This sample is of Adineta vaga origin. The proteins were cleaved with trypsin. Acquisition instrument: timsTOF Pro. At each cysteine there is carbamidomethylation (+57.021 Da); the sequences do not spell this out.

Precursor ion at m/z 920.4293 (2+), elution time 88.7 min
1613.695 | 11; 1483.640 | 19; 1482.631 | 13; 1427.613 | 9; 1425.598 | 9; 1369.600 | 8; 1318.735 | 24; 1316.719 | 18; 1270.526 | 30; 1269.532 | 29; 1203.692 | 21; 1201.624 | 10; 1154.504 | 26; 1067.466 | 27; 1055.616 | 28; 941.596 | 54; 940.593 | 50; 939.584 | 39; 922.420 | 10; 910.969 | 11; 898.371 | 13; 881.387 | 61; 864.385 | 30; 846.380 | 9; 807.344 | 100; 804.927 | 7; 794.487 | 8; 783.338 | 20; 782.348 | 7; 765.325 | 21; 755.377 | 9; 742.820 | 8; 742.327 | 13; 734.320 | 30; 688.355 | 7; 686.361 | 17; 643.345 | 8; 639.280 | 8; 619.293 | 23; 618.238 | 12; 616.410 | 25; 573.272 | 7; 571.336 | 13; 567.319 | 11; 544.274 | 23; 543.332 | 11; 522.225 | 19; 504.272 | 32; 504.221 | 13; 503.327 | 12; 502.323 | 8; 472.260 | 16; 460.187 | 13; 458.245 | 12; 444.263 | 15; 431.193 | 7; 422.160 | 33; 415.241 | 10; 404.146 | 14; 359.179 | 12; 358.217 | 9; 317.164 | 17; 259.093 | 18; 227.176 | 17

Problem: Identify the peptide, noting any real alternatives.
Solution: ILMGGVDSWFDDLDEK
Match confidence: almost certain, 99%

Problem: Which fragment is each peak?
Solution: b2 (227.18) | b3 (358.22) | int LMGG (359.18) | b4 (415.24) | a5 (444.26) | b5 (472.26) | y4 (504.27) | a6 (543.33) | b6 (571.34) | y5 (619.29) | b7 (686.36) | y6 (734.32) | b8-H2O (755.38) | y14++ (807.34) | y7 (881.39) | y8 (1067.47) | y9 (1154.50) | y10 (1269.53) | y10 isotope (1270.53) | y12 (1425.60) | y13 (1482.63) | y13 isotope (1483.64) | y14 (1613.70)

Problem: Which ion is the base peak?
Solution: mz=807.344; ion=y14++; description=the last 14 residues (MGGVDSWFDDLDEK), charge 2+

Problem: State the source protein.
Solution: VWFA domain-containing protein (EDS130_LOCUS17005, A0A814JU91, Adineta ricciae), residues 268 to 283 (shared; other genes: 19).

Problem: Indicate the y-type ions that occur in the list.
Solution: y4, y5, y6, y7, y8, y9, y10, y12, y13 and y14.

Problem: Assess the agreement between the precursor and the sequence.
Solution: The m/z calculates to 920.4271, so the error is +2.4 ppm.